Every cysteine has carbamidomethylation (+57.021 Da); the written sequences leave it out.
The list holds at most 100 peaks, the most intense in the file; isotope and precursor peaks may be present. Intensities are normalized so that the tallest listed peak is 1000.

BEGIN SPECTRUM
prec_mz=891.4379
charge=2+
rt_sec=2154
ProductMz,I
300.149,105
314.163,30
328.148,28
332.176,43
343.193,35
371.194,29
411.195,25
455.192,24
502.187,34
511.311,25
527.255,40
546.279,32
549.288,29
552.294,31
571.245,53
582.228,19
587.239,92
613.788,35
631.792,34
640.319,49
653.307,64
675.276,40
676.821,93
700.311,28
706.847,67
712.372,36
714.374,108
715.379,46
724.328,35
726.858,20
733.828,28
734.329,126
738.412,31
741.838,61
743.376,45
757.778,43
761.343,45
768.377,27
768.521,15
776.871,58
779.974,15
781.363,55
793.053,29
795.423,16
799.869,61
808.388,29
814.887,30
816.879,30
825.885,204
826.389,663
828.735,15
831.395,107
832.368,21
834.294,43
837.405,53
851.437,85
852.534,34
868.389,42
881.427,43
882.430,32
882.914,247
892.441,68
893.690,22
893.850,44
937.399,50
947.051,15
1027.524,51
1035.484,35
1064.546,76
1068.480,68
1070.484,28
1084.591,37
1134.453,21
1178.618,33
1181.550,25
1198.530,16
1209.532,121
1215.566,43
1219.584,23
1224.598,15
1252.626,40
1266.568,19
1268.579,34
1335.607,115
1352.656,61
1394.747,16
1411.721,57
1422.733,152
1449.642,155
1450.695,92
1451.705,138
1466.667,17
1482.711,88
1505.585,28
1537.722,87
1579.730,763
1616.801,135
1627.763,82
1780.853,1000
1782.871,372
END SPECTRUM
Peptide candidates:
* AIDAPVFHVNGDDVEAL [near certain]
Mods: none
Molecular formula: C79H120N20O27
Matched intensity: 30%
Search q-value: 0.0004
From protein: 2-oxoglutarate dehydrogenase, mitochondrial (PDIGIT_LOCUS3698, A0A9W4U744)
Order not fixed by the main ion series: A1-D3, P5-V6, G11-D12, D13-V14
What each peak is: 300.149 is b3; 332.176 is y3; 343.193 is a4; 371.194 is b4; 546.279 is y5; 552.294 is b11-H2O++; 700.311 is y7-H2O; 714.374 is b7; 715.379 is b7 isotope; 781.363 is b15-H2O++; 816.879 is b16-H2O++; 825.885 is b16++; 832.368 is y8; 851.437 is b8; 882.914 is precursor-NH3++; 1064.546 is b10; 1068.480 is y10; 1198.530 is y11-NH3; 1215.566 is y11; 1219.584 is b12-NH3; 1450.695 is b14; 1451.705 is b14 isotope; 1482.711 is y14; 1579.730 is b15

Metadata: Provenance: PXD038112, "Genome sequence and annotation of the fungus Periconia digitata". Sample species: Periconia digitata. Conditions of this sample: strain: Y3 (CNCM I-4278); material: mycelium. Digestion of the proteins employed trypsin. The spectra were recorded on timsTOF Pro.